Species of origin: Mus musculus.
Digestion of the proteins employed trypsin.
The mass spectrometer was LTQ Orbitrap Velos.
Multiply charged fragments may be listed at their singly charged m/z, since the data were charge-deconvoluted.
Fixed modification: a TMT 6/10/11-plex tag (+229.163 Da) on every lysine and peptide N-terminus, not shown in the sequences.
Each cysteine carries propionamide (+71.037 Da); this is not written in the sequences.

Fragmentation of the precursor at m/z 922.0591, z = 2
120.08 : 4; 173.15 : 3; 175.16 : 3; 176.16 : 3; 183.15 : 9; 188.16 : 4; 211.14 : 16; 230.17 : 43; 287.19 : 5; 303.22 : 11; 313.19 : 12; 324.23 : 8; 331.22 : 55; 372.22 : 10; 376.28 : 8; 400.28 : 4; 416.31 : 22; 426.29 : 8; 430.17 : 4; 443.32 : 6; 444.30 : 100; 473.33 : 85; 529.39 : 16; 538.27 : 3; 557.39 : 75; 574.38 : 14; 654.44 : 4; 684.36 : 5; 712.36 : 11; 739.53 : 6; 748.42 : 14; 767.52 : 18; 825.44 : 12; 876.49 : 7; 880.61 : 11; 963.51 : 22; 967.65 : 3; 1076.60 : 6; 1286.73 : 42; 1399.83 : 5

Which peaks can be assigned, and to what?
183.15 IP-CO internal, 211.14 IP internal, 230.17 cleaved tag, 303.22 a1, 324.23 IIP internal, 331.22 b1, 376.28 y1, 416.31 a2, 426.29 b2-H2O, 444.30 b2, 473.33 y2, 529.39 a3, 557.39 b3, 574.38 y3, 654.44 b4, 739.53 a5, 748.42 y4, 767.52 b5, 876.49 y5, 880.61 b6, 963.51 y6, 1076.60 y7, 1286.73 y9, 1399.83 y10

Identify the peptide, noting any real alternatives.
TIIPLISQCTPK (firm, 99%)

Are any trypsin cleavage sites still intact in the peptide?
Zero missed sites.

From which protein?
Malate dehydrogenase, mitochondrial (Mdh2, P08249), residues 204 to 215.

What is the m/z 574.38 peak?
The ion y3 accounts for m/z 574.38: the last 3 residues (TPK), charge 1+.

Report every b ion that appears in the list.
b1, b2, b3, b4, b5 and b6.